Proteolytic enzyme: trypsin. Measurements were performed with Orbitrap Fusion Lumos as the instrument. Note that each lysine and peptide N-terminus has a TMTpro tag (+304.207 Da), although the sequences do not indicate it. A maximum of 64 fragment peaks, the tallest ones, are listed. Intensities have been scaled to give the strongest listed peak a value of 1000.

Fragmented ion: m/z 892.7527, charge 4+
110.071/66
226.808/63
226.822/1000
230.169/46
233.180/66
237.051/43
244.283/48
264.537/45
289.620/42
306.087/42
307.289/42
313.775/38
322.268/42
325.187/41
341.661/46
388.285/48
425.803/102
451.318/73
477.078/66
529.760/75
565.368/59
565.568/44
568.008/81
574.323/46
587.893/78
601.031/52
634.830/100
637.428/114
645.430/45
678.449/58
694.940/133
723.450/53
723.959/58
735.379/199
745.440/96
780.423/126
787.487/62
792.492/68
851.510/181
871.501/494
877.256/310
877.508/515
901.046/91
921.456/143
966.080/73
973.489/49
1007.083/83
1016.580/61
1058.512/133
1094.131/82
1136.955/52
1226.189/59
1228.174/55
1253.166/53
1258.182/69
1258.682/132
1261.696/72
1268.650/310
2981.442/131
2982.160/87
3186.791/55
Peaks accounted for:
| m/z | ion |
|---|---|
| 735.379 | y7+ |
| 921.456 | y8+ |
| 1058.512 | y9+ |
| 529.760 | y9++ |
| 1268.650 | y11+ |
| 634.830 | y11++ |
| 425.803 | b2++ |
| 587.893 | b5++ |
| 637.428 | b6++ |
| 694.940 | b7++ |
| 723.450 | b8++ |
| 787.487 | b9++ |
| 851.510 | b10++ |
| 901.046 | b11++ |
| 1094.131 | b15++ |
| 1007.083 | b13-H2O++ |
| 325.187 | int. PLN |
| 110.071 | imm H |
Peptide call: LKPLNVN[+0.9840]GQQVETVGIPIHWGFEGVAR
Certainty: confident, 98%
Other contenders: none found
Chemical formula: C151[13C]14H261N39[15N]4O44; Theoretical neutral mass: 3566.9859 Da; Mass error: -1.2 ppm; Share of listed intensity explained: 30%; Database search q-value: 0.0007; Residues the ladder does not order: L1-K2, P3-N5, E12-G15, P17-I18, G21-R27